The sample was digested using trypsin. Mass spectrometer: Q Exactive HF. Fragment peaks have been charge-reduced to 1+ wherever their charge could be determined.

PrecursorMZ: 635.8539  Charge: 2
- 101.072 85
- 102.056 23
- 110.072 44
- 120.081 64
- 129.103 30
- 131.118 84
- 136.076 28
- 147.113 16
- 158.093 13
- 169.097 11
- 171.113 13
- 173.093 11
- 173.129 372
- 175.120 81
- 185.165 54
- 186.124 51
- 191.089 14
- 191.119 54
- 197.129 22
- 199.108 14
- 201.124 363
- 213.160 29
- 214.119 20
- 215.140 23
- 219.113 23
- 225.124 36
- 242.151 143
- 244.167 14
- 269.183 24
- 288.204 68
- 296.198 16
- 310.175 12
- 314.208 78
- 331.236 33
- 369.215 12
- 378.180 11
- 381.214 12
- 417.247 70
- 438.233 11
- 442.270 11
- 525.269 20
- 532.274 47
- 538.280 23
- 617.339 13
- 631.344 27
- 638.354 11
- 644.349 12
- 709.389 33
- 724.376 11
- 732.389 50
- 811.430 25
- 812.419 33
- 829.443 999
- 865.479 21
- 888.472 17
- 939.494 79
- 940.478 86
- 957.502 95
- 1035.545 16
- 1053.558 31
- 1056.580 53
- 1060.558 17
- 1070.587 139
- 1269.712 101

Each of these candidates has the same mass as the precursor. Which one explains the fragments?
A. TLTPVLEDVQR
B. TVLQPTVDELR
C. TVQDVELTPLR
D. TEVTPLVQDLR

TVLQPTVDELR, labeled B.

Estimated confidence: confident, 99%
Peak identities: {"101.072": "imm(Q)", "102.056": "imm(E)", "158.093": "y1-NH3", "171.113": "int(PT-CO)", "173.129": "a2", "175.120": "y1", "185.165": "int(VL-CO)", "199.108": "int(PT)", "201.124": "b2", "213.160": "int(VL)", "242.151": "int(LQ)", "288.204": "y2", "296.198": "b3-H2O", "314.208": "b3", "417.247": "y3", "442.270": "b4", "532.274": "y4", "631.344": "y5", "732.389": "y6", "811.430": "y7-H2O", "812.419": "y7-NH3", "829.443": "y7", "939.494": "y8-H2O", "940.478": "y8-NH3", "957.502": "y8", "1053.558": "y9-NH3", "1070.587": "y9"}